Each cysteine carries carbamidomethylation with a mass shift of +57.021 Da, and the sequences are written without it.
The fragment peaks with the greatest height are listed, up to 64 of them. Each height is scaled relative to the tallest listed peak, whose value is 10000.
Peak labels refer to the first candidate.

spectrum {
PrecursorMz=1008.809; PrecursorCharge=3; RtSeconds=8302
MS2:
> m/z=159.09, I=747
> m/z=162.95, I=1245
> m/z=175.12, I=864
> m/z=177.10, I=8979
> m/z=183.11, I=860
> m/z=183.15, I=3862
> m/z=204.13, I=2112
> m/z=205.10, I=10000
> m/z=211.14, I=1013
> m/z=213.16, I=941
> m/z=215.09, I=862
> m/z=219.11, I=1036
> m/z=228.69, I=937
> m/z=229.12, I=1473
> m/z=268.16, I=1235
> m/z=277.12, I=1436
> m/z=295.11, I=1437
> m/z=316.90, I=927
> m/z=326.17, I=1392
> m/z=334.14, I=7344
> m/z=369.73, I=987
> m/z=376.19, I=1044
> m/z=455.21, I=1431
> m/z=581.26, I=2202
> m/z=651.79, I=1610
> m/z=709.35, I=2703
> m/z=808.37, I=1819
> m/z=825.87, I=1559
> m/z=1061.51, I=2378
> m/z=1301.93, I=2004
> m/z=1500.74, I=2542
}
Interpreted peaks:
- a2, 177.10
- PI-CO internal, 183.15
- y2, 204.13
- b2, 205.10
- PI internal, 211.14
- VL internal, 213.16
- EV internal, 229.12
- FE internal, 277.12
- YM internal, 295.11
- PID internal, 326.17
- b3, 334.14
- FEV internal, 376.19
- EPID internal, 455.21
- y5, 581.26
- b6, 709.35
First choice: GFEVLYMTEPIDEYCVQQLKDFDGK (probable, 90%)
Modified residues: only the fixed ones
Matched intensity: 69%
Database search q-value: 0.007
Measured neutral mass: 3023.405 Da
Order taken from the database: G1-F2, V4-Y6, M7-K20, D21-D23, G24-K25

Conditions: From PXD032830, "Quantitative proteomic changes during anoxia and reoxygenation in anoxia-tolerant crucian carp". Conditions of this sample: organism: Carassius carassius. Protease: trypsin. Instrument of acquisition: Q Exactive.